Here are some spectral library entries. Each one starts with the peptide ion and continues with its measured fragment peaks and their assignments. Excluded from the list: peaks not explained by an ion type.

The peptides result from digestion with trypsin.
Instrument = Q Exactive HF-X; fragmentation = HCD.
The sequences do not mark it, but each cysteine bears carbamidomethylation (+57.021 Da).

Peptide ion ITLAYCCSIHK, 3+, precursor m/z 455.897
136.078, 100 (imm Y)
187.147, 81 (a2)
215.142, 43 (b2)
129.104, 27 (y1-H2O)
147.115, 26 (y1)
804.360, 20 (y6)
1038.464, 20 (y8)
197.131, 18 (b2-H2O)
130.088, 16 (y1-NH3)
967.427, 16 (y7)
110.073, 14 (imm H)
284.176, 13 (y2)
519.736, 10 (y8++)
644.329, 9 (y5)
286.180, 7 (internal-TLA)
How sure: 0.90

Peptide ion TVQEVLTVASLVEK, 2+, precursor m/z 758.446
173.131, 100 (a2)
959.590, 85 (y9)
846.504, 78 (y8)
258.112, 57 (internal-QE)
646.385, 49 (y6)
458.231, 47 (b4)
649.381, 45 (y12-H2O++)
201.126, 45 (b2)
1058.659, 38 (y10)
357.181, 36 (internal-VQE)
101.073, 36 (imm Q)
329.187, 35 (b3)
745.456, 34 (y7)
1187.706, 32 (y11)
575.348, 27 (y5)
1315.764, 19 (y12)
375.230, 19 (y3)
276.160, 16 (y2)
557.298, 14 (b5)
539.289, 14 (b5-H2O)
440.219, 13 (b4-H2O)
258.148, 11 (y2-H2O)
230.117, 11 (internal-QE-CO)
339.171, 10 (internal-VQE-H2O)
488.312, 10 (y4)
240.101, 10 (internal-QE-H2O)
147.115, 9 (y1)
1298.744, 9 (y12-NH3)
312.160, 8 (b3-NH3)
228.138, 7 (internal-VQ)
529.305, 7 (a5)
652.378, 7 (b6-H2O)
371.234, 6 (internal-VASL)
129.104, 6 (y1-H2O)
430.236, 5 (a4)
670.387, 5 (b6)
229.121, 5 (internal-EV)
215.142, 4 (internal-LT)
311.176, 4 (b3-H2O)
How sure: 0.99